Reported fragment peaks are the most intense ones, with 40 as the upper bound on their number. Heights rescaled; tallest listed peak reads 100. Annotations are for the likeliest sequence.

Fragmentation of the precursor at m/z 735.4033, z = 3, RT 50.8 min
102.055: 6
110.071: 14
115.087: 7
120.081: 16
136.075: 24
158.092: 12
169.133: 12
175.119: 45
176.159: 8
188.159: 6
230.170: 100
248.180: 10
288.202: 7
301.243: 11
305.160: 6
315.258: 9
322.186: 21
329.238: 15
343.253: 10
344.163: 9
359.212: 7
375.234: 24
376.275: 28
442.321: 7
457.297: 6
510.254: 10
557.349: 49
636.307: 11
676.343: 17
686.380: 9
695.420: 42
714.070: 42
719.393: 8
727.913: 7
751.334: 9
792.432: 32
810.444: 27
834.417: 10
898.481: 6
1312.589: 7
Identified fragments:
175.119  y1
288.202  y2
375.234  y3
329.238  b1
442.321  b2
557.349  b3
727.913  b9++
158.092  y1-NH3
686.380  y6-CH4SO
792.432  b10-H2O++
301.243  a1
714.070  precursor-CH4SO+++
898.481  int(PEK[TMT6plex]QAD)
102.055  imm E
230.170  tag ion
Top candidate: [TMT6plex]-VLDPEK[TMT6plex]QADM[Oxidation]LDSLR (confidence 0.99)
Mods: a TMT 6/10/11-plex tag on the N-terminus, a TMT 6/10/11-plex tag on K6 and oxidation on M10
Formula: C89[13C]8H164N22[15N]2O31S
Calculated monoisotopic mass: 2203.1924 Da
Mass error: -2.0 ppm
Share of listed intensity explained: 53%
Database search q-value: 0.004

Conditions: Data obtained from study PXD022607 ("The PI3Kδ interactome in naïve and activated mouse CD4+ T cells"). Sample: Mus musculus. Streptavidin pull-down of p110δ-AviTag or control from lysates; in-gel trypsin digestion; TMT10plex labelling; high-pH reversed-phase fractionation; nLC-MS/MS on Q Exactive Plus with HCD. Experimental condition: material: CD4+ T cell blasts; extract: streptavidin affinity purification; mixed: p110δ-AviTag vs control pull-down, unstimulated vs TCR-stimulated. The digest was prepared with trypsin. Acquired on Q Exactive Plus with HCD.